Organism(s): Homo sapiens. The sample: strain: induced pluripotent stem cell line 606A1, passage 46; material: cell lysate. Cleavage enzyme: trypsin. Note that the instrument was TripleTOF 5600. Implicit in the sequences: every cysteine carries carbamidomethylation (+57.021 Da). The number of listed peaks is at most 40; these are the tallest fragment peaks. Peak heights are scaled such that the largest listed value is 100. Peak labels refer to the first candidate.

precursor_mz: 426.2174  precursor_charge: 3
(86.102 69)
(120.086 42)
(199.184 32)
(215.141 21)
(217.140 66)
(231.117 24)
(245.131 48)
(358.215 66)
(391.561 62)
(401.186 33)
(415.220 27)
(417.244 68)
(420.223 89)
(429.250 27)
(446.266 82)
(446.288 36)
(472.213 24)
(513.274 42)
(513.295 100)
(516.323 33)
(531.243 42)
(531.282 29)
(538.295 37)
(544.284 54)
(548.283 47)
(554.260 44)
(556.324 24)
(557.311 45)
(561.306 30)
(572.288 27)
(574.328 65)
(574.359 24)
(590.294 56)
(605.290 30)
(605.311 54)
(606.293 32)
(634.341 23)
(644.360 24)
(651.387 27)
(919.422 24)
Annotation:
- y3 +SWK, 420.223
- y4 +Q, 548.283
- y5 +G, 605.311
- y8 +ADQ, 919.422
- b2 +ML, 245.131
- b3 +L, 358.215
- b4 +A, 429.250
- b5 +D, 544.284
- a2, 217.140
Sequence: MLLADQGQSWK
Probability correct: 0.90
PTMs: none
Chemical formula: C56H89N15O17S
Intensity explained: 27%
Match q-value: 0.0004
Residues whose order the peaks leave open: M1-L2, S9-K11